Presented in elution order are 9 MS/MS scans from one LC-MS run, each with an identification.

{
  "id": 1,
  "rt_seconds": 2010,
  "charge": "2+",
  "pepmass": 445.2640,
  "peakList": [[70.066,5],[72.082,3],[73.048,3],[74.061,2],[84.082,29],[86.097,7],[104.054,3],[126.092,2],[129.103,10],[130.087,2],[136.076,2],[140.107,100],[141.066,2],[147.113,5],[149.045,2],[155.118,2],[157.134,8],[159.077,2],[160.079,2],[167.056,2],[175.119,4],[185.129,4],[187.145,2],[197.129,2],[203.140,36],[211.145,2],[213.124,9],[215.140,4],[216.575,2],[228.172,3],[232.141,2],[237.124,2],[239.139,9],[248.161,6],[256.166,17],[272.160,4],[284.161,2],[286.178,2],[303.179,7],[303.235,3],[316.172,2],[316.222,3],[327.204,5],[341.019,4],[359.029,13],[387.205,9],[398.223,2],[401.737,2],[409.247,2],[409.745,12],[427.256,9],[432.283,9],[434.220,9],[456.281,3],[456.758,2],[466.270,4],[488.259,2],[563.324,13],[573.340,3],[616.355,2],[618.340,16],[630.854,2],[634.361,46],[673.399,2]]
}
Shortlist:
#1 AK(prop)AMK(prop)TK - strong, 90%
Modified residues: propionylation on K2 and propionylation on K5 | Precursor mass error: +3.6 ppm | Protein match: Heterogeneous nuclear ribonucleoprotein D0 (HNRNPD, Q14103) | Taxon: Homo sapiens
Peak assignments: 147.113 is y1, 248.161 is y2, 432.283 is y3, 563.324 is y4, 634.361 is y5, 409.745 is y6^2, 256.166 is b2, 327.204 is b3, 129.103 is y1-H2O, 130.087 is y1-NH3, 616.355 is y5-H2O, 239.139 is b2-NH3, 228.172 is a2, 387.205 is int. K(prop)AM, 488.259 is int. AMK(prop)T, 74.061 is imm. T, 84.082 is imm. K-NH3, 104.054 is imm. M

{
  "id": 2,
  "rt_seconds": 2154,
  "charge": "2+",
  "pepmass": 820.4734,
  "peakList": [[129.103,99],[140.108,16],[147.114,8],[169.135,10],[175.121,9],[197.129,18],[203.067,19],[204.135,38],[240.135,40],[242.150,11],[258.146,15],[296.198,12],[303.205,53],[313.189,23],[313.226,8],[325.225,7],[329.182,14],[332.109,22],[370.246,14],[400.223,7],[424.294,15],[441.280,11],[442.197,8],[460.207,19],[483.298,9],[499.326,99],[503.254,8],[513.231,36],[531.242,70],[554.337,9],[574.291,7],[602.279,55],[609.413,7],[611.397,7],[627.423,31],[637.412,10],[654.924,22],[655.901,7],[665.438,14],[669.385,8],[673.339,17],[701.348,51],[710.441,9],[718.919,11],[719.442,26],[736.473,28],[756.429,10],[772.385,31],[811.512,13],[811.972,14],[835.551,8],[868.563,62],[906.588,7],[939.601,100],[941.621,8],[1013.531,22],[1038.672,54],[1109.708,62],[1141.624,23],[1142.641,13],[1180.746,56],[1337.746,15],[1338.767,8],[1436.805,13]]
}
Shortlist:
#1 SDEKAAVAGK(prop)KPVVGK - strong, 90%
Modified residues: propionylation on K10 | Precursor mass error: +1.1 ppm | Protein match: Large ribosomal subunit protein uL4 (RPL4, P36578) | Taxon: Homo sapiens
Peak assignments: 147.114 is y1, 204.135 is y2, 303.205 is y3, 499.326 is y5, 627.423 is y6, 868.563 is y8, 939.601 is y9, 1038.672 is y10, 1109.708 is y11, 1180.746 is y12, 654.924 is y13^2, 719.442 is y14^2, 203.067 is b2, 332.109 is b3, 460.207 is b4, 531.242 is b5, 602.279 is b6, 701.348 is b7, 772.385 is b8, 1013.531 is b10, 1141.624 is b11, 1337.746 is b13, 669.385 is b13^2, 1436.805 is b14, 718.919 is b14^2, 129.103 is y1-H2O, 710.441 is y14-H2O^2, 442.197 is b4-H2O, 513.231 is b5-H2O, 169.135 is int. PV-CO, 197.129 is int. PV, 240.135 is int. EK-H2O, 242.150 is int. GK(prop), 258.146 is int. EK, 296.198 is int. PVV, 313.189 is int. AGK(prop), 313.226 is int. K(prop)K, 325.225 is int. KPV, 329.182 is int. EKA, 370.246 is int. GK(prop)K, 400.223 is int. EKAA, 424.294 is int. KPVV, 441.280 is int. AGK(prop)K

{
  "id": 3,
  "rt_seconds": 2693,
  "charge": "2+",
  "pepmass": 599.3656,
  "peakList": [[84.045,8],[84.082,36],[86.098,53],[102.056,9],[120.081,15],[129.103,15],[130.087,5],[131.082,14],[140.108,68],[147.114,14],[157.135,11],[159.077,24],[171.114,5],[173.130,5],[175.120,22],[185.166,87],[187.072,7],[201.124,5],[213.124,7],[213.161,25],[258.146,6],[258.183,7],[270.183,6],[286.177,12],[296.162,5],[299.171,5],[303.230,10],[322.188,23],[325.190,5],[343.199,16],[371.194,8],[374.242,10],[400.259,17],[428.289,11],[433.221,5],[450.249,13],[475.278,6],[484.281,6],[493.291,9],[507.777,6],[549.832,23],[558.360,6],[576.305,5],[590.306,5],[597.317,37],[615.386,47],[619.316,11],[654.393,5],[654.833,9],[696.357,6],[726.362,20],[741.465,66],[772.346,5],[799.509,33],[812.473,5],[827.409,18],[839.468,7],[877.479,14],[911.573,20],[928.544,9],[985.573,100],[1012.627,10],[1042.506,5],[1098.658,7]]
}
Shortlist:
#1 VLGEK(prop)GK(prop)NIK - strong, 90%
Modified residues: propionylation on K5 and propionylation on K7 | Precursor mass error: +3.1 ppm | Protein match: Pyruvate kinase PKM (PKM, P14618) | Taxon: Homo sapiens
Peak assignments: 147.114 is y1, 374.242 is y3, 558.360 is y4, 615.386 is y5, 799.509 is y6, 400.259 is y6^2, 928.544 is y7, 985.573 is y8, 493.291 is y8^2, 1098.658 is y9, 549.832 is y9^2, 213.161 is b2, 270.183 is b3, 129.103 is y1-H2O, 130.087 is y1-NH3, 484.281 is y8-H2O^2, 185.166 is a2, 159.077 is int. GE-CO, 171.114 is int. LG, 187.072 is int. GE, 299.171 is int. K(prop)N, 371.194 is int. GEK(prop), 84.045 is imm. E-H2O, 84.082 is imm. K-NH3, 86.098 is imm. L/I, 102.056 is imm. E

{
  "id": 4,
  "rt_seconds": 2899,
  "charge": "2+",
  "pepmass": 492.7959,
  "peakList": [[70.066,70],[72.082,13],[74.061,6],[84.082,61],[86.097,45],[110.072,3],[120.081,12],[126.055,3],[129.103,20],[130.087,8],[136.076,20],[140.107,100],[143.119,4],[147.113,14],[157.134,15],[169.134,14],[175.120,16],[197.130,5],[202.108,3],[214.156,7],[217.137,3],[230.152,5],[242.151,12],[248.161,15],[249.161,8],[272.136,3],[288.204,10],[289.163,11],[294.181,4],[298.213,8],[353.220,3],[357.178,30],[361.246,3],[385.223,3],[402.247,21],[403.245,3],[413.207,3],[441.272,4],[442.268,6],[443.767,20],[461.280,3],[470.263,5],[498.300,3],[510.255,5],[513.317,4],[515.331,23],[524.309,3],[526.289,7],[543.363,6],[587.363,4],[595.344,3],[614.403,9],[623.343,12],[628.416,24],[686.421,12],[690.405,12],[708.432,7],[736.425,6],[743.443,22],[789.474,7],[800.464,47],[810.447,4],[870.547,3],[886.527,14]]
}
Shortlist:
#1 K(prop)GDLLLNR - strong, 85%
Modified residues: propionylation on K1 | Precursor mass error: +0.9 ppm | Protein match: 26S proteasome non-ATPase regulatory subunit 6 (PSMD6, Q15008) | Taxon: Homo sapiens
Peak assignments: 175.120 is y1, 289.163 is y2, 402.247 is y3, 515.331 is y4, 628.416 is y5, 743.443 is y6, 800.464 is y7, 242.151 is b2, 357.178 is b3, 470.263 is b4, 272.136 is y2-NH3, 385.223 is y3-NH3, 498.300 is y4-NH3, 157.134 is a1, 214.156 is a2, 442.268 is a4, 86.097 is imm. L/I

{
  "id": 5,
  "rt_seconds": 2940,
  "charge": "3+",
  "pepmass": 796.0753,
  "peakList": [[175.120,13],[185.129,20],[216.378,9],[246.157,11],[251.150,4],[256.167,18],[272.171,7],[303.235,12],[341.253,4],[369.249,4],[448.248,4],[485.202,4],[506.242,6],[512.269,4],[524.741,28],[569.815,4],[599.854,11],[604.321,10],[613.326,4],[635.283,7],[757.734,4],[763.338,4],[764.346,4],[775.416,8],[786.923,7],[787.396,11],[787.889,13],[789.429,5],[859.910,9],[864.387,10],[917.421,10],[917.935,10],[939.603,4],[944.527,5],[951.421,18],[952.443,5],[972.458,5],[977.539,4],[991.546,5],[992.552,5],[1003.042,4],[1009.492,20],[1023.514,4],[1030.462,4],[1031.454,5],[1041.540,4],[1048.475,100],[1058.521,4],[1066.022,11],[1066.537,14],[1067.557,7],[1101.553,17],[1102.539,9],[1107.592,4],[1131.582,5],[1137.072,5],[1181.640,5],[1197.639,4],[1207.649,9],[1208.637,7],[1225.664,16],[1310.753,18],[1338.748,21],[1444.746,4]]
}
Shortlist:
#1 LAALK(prop)DERQGSIPSTQEMEAR - strong, 90%
Modified residues: propionylation on K5 | Precursor mass error: +3.5 ppm | Protein match: Abscission/NoCut checkpoint regulator (ZFYVE19, Q96K21) | Taxon: Homo sapiens
Peak assignments: 175.120 is y1, 246.157 is y2, 506.242 is y4, 635.283 is y5, 763.338 is y6, 864.387 is y7, 951.421 is y8, 1048.475 is y9, 524.741 is y9^2, 859.910 is y15^2, 917.421 is y16^2, 1009.492 is y17^2, 1066.022 is y18^2, 1101.553 is y19^2, 1137.072 is y20^2, 185.129 is b2, 256.167 is b3, 369.249 is b4, 569.815 is b10^2, 1225.664 is b11, 613.326 is b11^2, 1338.748 is b12, 1030.462 is y9-H2O, 1031.454 is y9-NH3, 1207.649 is b11-H2O, 1208.637 is b11-NH3, 604.321 is b11-H2O^2, 341.253 is a4, 1310.753 is a12

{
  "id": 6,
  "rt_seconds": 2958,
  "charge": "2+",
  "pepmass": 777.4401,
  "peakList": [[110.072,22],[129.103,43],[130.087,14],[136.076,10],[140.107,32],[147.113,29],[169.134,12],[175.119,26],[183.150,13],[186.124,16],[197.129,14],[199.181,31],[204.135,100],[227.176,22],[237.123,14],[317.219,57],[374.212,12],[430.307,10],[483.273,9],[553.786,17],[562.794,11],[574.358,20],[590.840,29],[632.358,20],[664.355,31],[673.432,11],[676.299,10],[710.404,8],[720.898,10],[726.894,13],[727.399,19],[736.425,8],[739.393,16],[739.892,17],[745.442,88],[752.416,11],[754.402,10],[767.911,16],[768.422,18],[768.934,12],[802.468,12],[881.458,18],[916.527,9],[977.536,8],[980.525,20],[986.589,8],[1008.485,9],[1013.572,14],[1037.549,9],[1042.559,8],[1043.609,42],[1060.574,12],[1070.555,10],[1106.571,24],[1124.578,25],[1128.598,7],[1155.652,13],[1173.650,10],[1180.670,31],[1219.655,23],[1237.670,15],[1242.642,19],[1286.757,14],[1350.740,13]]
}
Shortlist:
#1 LLM(ox)HGK(prop)EVGSIIGK - strong, 90%
Modified residues: oxidation on M3 and propionylation on K6 | Precursor mass error: +0.6 ppm
Peak assignments: 147.113 is y1, 204.135 is y2, 317.219 is y3, 430.307 is y4, 574.358 is y6, 673.432 is y7, 802.468 is y8, 986.589 is y9, 1043.609 is y10, 1180.670 is y11, 590.840 is y11^2, 664.355 is y12^2, 720.898 is y13^2, 227.176 is b2, 374.212 is b3, 752.416 is b6, 881.458 is b7, 980.525 is b8, 1037.549 is b9, 1124.578 is b10, 562.794 is b10^2, 1237.670 is b11, 1350.740 is b12, 129.103 is y1-H2O, 130.087 is y1-NH3, 186.124 is y2-H2O, 632.358 is y12-CH4SO^2, 916.527 is b8-CH4SO, 1060.574 is b10-CH4SO, 1106.571 is b10-H2O, 553.786 is b10-H2O^2, 1219.655 is b11-H2O, 1286.757 is b12-CH4SO, 199.181 is a2, 745.442 is precursor-CH4SO^2, 768.934 is precursor-NH3^2, 110.072 is imm. H

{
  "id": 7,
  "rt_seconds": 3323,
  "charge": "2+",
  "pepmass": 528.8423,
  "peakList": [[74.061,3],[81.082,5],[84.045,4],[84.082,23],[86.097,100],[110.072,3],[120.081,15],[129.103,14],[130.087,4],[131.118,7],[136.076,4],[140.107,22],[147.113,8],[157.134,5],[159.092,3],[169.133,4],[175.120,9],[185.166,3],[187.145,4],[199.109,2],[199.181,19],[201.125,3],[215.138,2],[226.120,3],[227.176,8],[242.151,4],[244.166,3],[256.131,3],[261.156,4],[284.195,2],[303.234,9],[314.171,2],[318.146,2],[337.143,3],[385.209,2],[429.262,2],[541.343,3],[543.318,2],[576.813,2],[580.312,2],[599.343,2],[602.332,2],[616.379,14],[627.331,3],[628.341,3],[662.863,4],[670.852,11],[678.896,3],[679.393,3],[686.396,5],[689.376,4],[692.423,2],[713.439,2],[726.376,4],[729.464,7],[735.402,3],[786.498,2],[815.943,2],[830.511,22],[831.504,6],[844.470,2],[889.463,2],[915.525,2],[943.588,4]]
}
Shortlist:
#1 ILTLGK(prop)LSR - strong, 90%
Modified residues: propionylation on K6 | Precursor mass error: -0.2 ppm | Protein match: Poly [ADP-ribose] polymerase 1 (PARP1, P09874) | Taxon: Homo sapiens
Peak assignments: 175.120 is y1, 616.379 is y5, 729.464 is y6, 830.511 is y7, 943.588 is y8, 227.176 is b2, 541.343 is y4-H2O, 199.181 is a2, 187.145 is int. LT-CO, 201.125 is int. LS, 215.138 is int. LT, 242.151 is int. GK(prop), 74.061 is imm. T, 86.097 is imm. L/I

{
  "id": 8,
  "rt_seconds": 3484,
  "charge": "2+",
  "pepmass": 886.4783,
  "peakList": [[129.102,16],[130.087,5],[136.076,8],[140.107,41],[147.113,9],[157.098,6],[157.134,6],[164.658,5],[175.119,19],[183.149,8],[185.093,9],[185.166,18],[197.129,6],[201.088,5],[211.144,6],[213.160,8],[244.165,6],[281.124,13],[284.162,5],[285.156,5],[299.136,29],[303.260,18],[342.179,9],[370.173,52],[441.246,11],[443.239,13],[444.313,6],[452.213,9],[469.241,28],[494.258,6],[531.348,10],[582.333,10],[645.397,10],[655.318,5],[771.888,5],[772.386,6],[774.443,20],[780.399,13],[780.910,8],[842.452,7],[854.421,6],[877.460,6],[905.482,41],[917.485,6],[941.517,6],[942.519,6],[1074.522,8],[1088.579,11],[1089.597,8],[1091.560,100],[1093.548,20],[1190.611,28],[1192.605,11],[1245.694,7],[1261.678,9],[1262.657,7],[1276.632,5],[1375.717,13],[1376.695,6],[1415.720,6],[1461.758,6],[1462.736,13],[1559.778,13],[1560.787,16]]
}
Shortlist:
#1 VLPSNAVWMENSK(prop)LK - strong, 90%
Modified residues: propionylation on K13 | Precursor mass error: +4.6 ppm | Protein match: Acyl-coenzyme A thioesterase 9, mitochondrial (ACOT9, Q9Y305) | Taxon: Homo sapiens
Peak assignments: 147.113 is y1, 444.313 is y3, 531.348 is y4, 645.397 is y5, 774.443 is y6, 905.482 is y7, 1091.560 is y8, 1190.611 is y9, 1261.678 is y10, 1375.717 is y11, 1462.736 is y12, 1559.778 is y13, 780.399 is y13^2, 213.160 is b2, 582.333 is b6, 129.102 is y1-H2O, 130.087 is y1-NH3, 1074.522 is y8-NH3, 771.888 is y13-NH3^2, 494.258 is b5-NH3, 185.166 is a2, 877.460 is precursor-H2O^2, 157.098 is int. PS-CO, 183.149 is int. LP-CO, 185.093 is int. PS, 211.144 is int. LP, 281.124 is int. PSN-H2O, 285.156 is int. NAV, 299.136 is int. PSN, 370.173 is int. PSNA, 469.241 is int. PSNAV, 655.318 is int. PSNAVW, 772.386 is y13-NH3^2+i, 1560.787 is y13+i

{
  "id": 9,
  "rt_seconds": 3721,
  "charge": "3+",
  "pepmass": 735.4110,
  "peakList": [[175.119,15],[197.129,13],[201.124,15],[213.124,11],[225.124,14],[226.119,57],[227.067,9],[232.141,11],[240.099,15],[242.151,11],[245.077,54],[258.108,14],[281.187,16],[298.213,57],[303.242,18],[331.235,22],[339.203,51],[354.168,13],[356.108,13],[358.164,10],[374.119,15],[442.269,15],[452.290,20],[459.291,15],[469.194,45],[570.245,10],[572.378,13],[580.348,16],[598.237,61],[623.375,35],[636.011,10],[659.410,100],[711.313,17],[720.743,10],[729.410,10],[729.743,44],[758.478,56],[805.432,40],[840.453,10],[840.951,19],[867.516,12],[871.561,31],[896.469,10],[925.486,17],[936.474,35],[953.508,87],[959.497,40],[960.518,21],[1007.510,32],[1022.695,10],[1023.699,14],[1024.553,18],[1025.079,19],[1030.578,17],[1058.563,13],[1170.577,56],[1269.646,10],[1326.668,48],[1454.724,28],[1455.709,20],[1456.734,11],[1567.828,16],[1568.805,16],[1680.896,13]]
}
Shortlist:
#1 LK(prop)PQLLQGVYAMGFNRPSK isolated at M+1 - strong, 90%
Modified residues: propionylation on K2
Peak assignments: 805.432 is y7, 936.474 is y8, 1007.510 is y9, 1170.577 is y10, 1269.646 is y11, 1326.668 is y12, 1454.724 is y13, 1680.896 is y15, 840.951 is y15^2, 953.508 is y17^2, 636.011 is y17^3, 298.213 is b2, 896.469 is y16-NH3^2, 281.187 is b2-NH3, 339.203 is int. PQL, 452.290 is int. PQLL, 580.348 is int. PQLLQ

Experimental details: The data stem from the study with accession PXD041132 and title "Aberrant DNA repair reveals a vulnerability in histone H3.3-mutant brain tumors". The sample was obtained from Homo sapiens. Conditions of this sample: strain: U2OS; material: cells (histone gel bands from total extract). The sample was digested using trypsin. MS2 spectra: HCD, acquired on Q Exactive HF.